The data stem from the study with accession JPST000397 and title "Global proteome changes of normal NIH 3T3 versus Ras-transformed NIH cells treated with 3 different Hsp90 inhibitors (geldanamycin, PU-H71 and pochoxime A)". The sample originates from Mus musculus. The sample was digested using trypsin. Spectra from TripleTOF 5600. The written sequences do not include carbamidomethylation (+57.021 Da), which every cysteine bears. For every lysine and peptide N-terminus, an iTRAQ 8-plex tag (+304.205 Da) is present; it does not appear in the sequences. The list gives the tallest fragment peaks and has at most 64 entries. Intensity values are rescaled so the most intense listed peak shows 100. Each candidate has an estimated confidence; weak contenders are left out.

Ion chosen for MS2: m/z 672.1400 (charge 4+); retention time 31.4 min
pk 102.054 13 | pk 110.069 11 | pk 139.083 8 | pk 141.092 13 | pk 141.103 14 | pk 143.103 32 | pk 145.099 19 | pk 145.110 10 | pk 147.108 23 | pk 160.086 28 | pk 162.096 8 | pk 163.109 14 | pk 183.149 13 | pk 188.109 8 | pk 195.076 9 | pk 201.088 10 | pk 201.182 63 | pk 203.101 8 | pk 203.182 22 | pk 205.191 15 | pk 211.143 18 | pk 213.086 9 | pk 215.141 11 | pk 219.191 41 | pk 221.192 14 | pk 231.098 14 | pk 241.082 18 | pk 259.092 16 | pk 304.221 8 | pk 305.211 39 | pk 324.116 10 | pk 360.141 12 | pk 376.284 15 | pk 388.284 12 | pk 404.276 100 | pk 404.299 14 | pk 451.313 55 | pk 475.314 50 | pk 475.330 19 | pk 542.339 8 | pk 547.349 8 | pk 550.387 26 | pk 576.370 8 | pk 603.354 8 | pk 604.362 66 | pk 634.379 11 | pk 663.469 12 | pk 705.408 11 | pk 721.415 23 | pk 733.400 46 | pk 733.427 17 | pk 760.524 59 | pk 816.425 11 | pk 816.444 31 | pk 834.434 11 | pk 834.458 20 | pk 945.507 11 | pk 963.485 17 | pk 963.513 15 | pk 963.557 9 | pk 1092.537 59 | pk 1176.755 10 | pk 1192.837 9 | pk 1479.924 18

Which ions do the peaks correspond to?
102.054 is immonium E, 183.149 is internal PL-CO, 201.088 is internal AE, 203.101 is internal ET-CO, 211.143 is internal PL, 213.086 is internal ET-H2O, 231.098 is internal ET, 241.082 is internal EE-H2O, 259.092 is internal EE, 305.211 is intact tag, 360.141 is internal EET, 376.284 is a1+, 404.276 is b1+, 451.313 is y1+, 475.314 is b2+, 547.349 is internal NK, 550.387 is y2+, 576.370 is a3+, 604.362 is b3+, 634.379 is internal SNK, 663.469 is y3+, 705.408 is a4+, 721.415 is internal SSNK, 733.400 is b4+, 760.524 is y4+, 816.444 is b5-H2O+, 834.458 is b5+, 963.485 is b6+, 963.513 is b12++, 1092.537 is b7+, 1192.837 is y5+

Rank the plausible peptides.
VAEETEEISSNKPLVK
P(correct): 99%

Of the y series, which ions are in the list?
y1, y2, y3, y4 and y5.

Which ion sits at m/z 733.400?
m/z 733.400 is assigned as b4+, that is, the first 4 residues (VAEE), charge 1+.